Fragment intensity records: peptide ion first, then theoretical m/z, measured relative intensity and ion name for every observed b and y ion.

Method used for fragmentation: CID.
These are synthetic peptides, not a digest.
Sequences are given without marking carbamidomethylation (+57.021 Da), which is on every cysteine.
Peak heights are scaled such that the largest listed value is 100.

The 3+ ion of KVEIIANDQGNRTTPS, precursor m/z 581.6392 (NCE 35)
203.10 : 17 <y2>
228.17 : 1 <b2>
281.15 : 1 <y5²⁺>
292.19 : 1 <b5²⁺>
304.15 : 1 <y3>
327.71 : 1 <b6²⁺>
338.17 : 1 <y6²⁺>
357.21 : 1 <b3>
366.69 : 1 <y7²⁺>
405.20 : 1 <y4>
430.71 : 1 <y8²⁺>
442.25 : 1 <b8²⁺>
470.30 : 1 <b4>
488.23 : 1 <y9²⁺>
506.28 : 2 <b9²⁺>
534.79 : 1 <b10²⁺>
545.25 : 1 <y10²⁺>
561.30 : 8 <y5>
583.38 : 1 <b5>
591.81 : 1 <b11²⁺>
637.31 : 1 <y12²⁺>
654.42 : 1 <b6>
669.86 : 3 <b12²⁺>
675.34 : 1 <y6>
693.85 : 1 <y13²⁺>
720.38 : 5 <b13²⁺>
732.36 : 3 <y7>
758.37 : 1 <y14²⁺>
768.46 : 1 <b7>
770.91 : 100 <b14²⁺>
860.42 : 1 <y8>
883.49 : 1 <b8>
975.45 : 1 <y9>
1011.55 : 1 <b9>
1068.57 : 1 <b10>
1089.49 : 1 <y10>

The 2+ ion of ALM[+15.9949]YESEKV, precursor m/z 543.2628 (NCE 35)
185.13 : 14 <b2>
246.18 : 14 <y2>
296.15 : 1 <y5²⁺>
332.16 : 26 <b3>
375.22 : 6 <y3>
451.20 : 89 <y7²⁺>
462.26 : 35 <y4>
484.72 : 46 <b8²⁺>
495.23 : 9 <b4>
507.74 : 20 <y8²⁺>
591.30 : 20 <y5>
624.27 : 34 <b5>
711.30 : 7 <b6>
754.36 : 100 <y6>
840.34 : 39 <b7>
901.40 : 86 <y7>
968.44 : 23 <b8>
1014.48 : 1 <y8>

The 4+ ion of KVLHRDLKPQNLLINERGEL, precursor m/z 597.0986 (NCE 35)
212.14 : 1 <b5³⁺>
228.17 : 3 <b2>
250.49 : 1 <b6³⁺>
261.14 : 1 <y2>
302.16 : 1 <y5²⁺>
317.71 : 1 <b5²⁺>
318.17 : 1 <y3>
341.25 : 3 <b3>
359.18 : 4 <y6²⁺>
363.23 : 1 <b9³⁺>
375.22 : 4 <b6²⁺>
405.92 : 1 <b10³⁺>
415.72 : 15 <y7²⁺>
431.77 : 2 <b7²⁺>
443.93 : 2 <b11³⁺>
472.26 : 26 <y8²⁺>
474.27 : 7 <y4>
478.31 : 1 <b4>
481.62 : 52 <b12³⁺>
495.81 : 3 <b8²⁺>
528.81 : 1 <y9²⁺>
544.34 : 2 <b9²⁺>
546.32 : 3 <y14³⁺>
603.31 : 11 <y5>
608.37 : 13 <b10²⁺>
634.41 : 1 <b5>
636.69 : 2 <y16³⁺>
638.04 : 3 <b16³⁺>
649.86 : 3 <y11²⁺>
665.39 : 19 <b11²⁺>
682.38 : 5 <y17³⁺>
690.08 : 5 <b17³⁺>
698.38 : 3 <y12²⁺>
709.08 : 6 <b18³⁺>
717.35 : 99 <y6>
720.07 : 38 <y18³⁺>
721.93 : 41 <b12²⁺>
749.44 : 2 <b6>
752.10 : 59 <b19³⁺>
753.10 : 96 <y19³⁺>
762.43 : 4 <y13²⁺>
778.48 : 82 <b13²⁺>
818.97 : 4 <y14²⁺>
830.44 : 100 <y7>
835.02 : 14 <b14²⁺>
862.53 : 2 <b7>
876.49 : 1 <y15²⁺>
892.04 : 1 <b15²⁺>
943.52 : 31 <y8>
956.56 : 1 <b16²⁺>
990.62 : 1 <b8>
1023.07 : 1 <y17²⁺>
1034.61 : 1 <b17²⁺>
1056.60 : 2 <y9>
1079.61 : 1 <y18²⁺>
1087.67 : 1 <b9>
1127.64 : 1 <b19²⁺>
1170.65 : 1 <y10>
1215.73 : 1 <b10>
1298.71 : 1 <y11>
1329.78 : 1 <b11>
1395.76 : 1 <y12>
1442.86 : 1 <b12>

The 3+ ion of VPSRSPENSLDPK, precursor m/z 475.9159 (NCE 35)
147.11 : 1 <y1>
197.13 : 1 <b2>
236.64 : 1 <y4²⁺>
244.17 : 25 <y2>
264.15 : 1 <b5²⁺>
284.16 : 1 <b3>
312.68 : 1 <b6²⁺>
337.18 : 1 <y6²⁺>
359.19 : 1 <y3>
377.20 : 1 <b7²⁺>
401.70 : 1 <y7²⁺>
434.22 : 1 <b8²⁺>
440.26 : 1 <b4>
450.23 : 1 <y8²⁺>
493.74 : 1 <y9²⁺>
527.29 : 1 <b5>
534.28 : 1 <b10²⁺>
559.31 : 1 <y5>
571.79 : 1 <y10²⁺>
591.79 : 100 <b11²⁺>
615.31 : 5 <y11²⁺>
624.35 : 1 <b6>
640.32 : 1 <b12²⁺>
663.84 : 10 <y12²⁺>
673.35 : 1 <y6>
753.39 : 1 <b7>
802.39 : 1 <y7>
867.43 : 1 <b8>
899.45 : 1 <y8>
954.46 : 1 <b9>
986.48 : 1 <y9>
1067.55 : 1 <b10>

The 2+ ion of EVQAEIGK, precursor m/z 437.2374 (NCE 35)
147.11 : 1 <y1>
204.13 : 24 <y2>
229.12 : 3 <b2>
259.15 : 2 <y5²⁺>
317.22 : 40 <y3>
323.18 : 20 <y6²⁺>
357.18 : 1 <b3>
372.72 : 1 <y7²⁺>
428.21 : 100 <b4>
446.26 : 19 <y4>
517.30 : 39 <y5>
557.26 : 1 <b5>
645.36 : 14 <y6>
670.34 : 1 <b6>
727.36 : 1 <b7>
744.43 : 1 <y7>

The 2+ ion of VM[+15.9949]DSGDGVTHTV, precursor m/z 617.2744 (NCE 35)
219.13 : 3 <y2>
247.11 : 26 <b2>
307.17 : 1 <y6²⁺>
356.19 : 9 <y3>
362.14 : 16 <b3>
393.19 : 1 <y8²⁺>
449.17 : 15 <b4>
457.24 : 25 <y4>
494.22 : 2 <y10²⁺>
506.19 : 5 <b5>
508.21 : 12 <b10²⁺>
556.31 : 5 <y5>
558.73 : 52 <b11²⁺>
567.74 : 40 <y11²⁺>
621.22 : 1 <b6>
678.24 : 4 <b7>
728.36 : 13 <y7>
777.31 : 14 <b8>
785.38 : 30 <y8>
872.41 : 26 <y9>
878.36 : 4 <b9>
987.44 : 100 <y10>
1015.41 : 5 <b10>
1116.46 : 1 <b11>
1134.47 : 4 <y11>

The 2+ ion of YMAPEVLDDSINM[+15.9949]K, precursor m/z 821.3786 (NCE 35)
294.15 : 1 <y2>
295.11 : 9 <b2>
366.15 : 8 <b3>
408.19 : 7 <y3>
463.20 : 1 <b4>
476.23 : 1 <y8²⁺>
521.28 : 2 <y4>
525.76 : 1 <y9²⁺>
590.28 : 1 <y10²⁺>
592.24 : 3 <b5>
608.31 : 10 <y5>
638.81 : 100 <y11²⁺>
674.33 : 68 <y12²⁺>
691.31 : 13 <b6>
723.33 : 11 <y6>
739.85 : 2 <y13²⁺>
804.40 : 11 <b7>
838.36 : 23 <y7>
919.42 : 5 <b8>
951.45 : 32 <y8>
1034.45 : 5 <b9>
1050.51 : 12 <y9>
1121.48 : 1 <b10>
1179.56 : 3 <y10>
1234.57 : 5 <b11>
1276.61 : 54 <y11>
1347.65 : 16 <y12>
1348.61 : 6 <b12>
1478.69 : 1 <y13>
1495.64 : 1 <b13>